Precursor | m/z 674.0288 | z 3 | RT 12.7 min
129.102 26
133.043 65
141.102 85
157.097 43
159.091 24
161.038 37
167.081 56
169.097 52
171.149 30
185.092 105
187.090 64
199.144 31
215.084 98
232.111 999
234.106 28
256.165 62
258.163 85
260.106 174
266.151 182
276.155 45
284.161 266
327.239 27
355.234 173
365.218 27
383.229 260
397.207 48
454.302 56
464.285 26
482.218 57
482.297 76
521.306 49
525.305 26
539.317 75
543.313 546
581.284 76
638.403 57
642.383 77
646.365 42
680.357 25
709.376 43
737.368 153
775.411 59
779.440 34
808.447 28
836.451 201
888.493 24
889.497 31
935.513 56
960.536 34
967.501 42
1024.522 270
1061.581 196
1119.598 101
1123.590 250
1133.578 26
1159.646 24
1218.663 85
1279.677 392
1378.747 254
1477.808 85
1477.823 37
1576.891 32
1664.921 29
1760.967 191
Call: C(cam)VPSVVVGVVGMGHVPGIEK
Assignment confidence: very strong, 99%
Competing matches: none close
Molecular formula: C89H150N24O25S2
Share of listed intensity explained: 70%
Backbone bonds with an ion: 12 of 19
Observed mass: 2019.065 Da
Order not shown by the fragments: C1-V2, P3-S4, G8-V9, M12-G13, P16-I18, E19-K20
Labelled peaks: 232.111 -> a2 | 543.313 -> y5 | 1279.677 -> y13 | 1024.522 -> y10 | 284.161 -> internal VPS | 383.229 -> internal VPSV | 1378.747 -> y14 | 1123.590 -> y11 | 1760.967 -> y18 | 266.151 -> internal VPS-H2O | 260.106 -> b2 | 355.234 -> internal VVVG | 185.092 -> internal PS | 642.383 -> y6 | 482.297 -> internal PSVVV | 539.317 -> internal PSVVVG | 133.043 -> a1 | 256.165 -> internal VVG | 167.081 -> internal PS-H2O | 397.207 -> internal PGIE | 276.155 -> y2 | 157.097 -> internal VG | 967.501 -> y9 | 1477.823 -> y15 | 779.440 -> y7 | 1576.891 -> y16 | 199.144 -> internal VV | 171.149 -> internal VV-CO | 525.305 -> y5-H2O | 129.102 -> y1-H2O

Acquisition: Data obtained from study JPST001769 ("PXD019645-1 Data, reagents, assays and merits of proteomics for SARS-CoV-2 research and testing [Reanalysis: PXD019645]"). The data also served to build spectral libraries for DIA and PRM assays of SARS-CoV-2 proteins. The enzyme used for digestion was trypsin. Instrument for these spectra: Orbitrap Fusion Lumos.